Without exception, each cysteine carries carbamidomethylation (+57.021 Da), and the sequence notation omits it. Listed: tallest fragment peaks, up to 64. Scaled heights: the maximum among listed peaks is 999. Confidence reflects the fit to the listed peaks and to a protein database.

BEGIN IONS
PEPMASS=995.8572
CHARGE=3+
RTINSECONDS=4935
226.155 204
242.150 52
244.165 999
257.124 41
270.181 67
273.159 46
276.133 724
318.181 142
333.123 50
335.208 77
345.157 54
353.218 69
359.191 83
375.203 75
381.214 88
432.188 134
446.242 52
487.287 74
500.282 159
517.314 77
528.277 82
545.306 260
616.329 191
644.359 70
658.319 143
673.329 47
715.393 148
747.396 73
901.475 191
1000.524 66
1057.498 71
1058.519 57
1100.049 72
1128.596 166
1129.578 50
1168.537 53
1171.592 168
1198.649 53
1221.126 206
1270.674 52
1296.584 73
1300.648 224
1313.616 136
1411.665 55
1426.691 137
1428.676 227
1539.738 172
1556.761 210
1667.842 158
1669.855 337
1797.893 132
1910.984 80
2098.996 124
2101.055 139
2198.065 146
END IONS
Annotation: y2+ +PK 244.165, y3+ +D 359.191, y4+ +K 487.287, y5+ +E 616.329, y6+ +V 715.393, y7+ +W 901.475, y9+ +QV 1128.596, y11+ +GD 1300.648, y13+ +QQ 1556.761, y14+ +L 1669.855, y15+ +Q 1797.893, y16+ +L 1910.984, y21++ 1171.592, y22++ +V 1221.126, y23++ +V 1270.674, b3+ +GLF 318.181, b4+ +Q 446.242, b5+ +V 545.306, y2-H2O+ 226.155, y12-NH3+ 1411.665, y13-NH3+ 1539.738, b5-NH3+ 528.277, b11-NH3+ 1058.519, a5+ 517.314, internal LQ 242.150, internal QQ 257.124, internal FQ 276.133, internal SGGM 333.123, internal GGMV 345.157, internal FQV 375.203
Peptide candidates:
- GLFQVVSGGMVLQLQQGDQVWVEKDPK (confidence 0.99)
Molecular formula: C134H213N35O40S; Error: +2.3 ppm; Explained intensity: 68%; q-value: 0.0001; Protein match: Complement C1q subcomponent subunit A (C1QA, P02745); Species: Homo sapiens

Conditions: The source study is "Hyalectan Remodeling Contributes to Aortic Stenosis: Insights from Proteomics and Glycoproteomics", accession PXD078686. The sample was sourced from Homo sapiens. Sample details: material: aortic valve leaflet; extract: 4 M guanidine hydrochloride extract (core matrisome), deglycosylated. Enzymatic digestion was performed using trypsin. How were the spectra acquired? On Q Exactive HF, using HCD.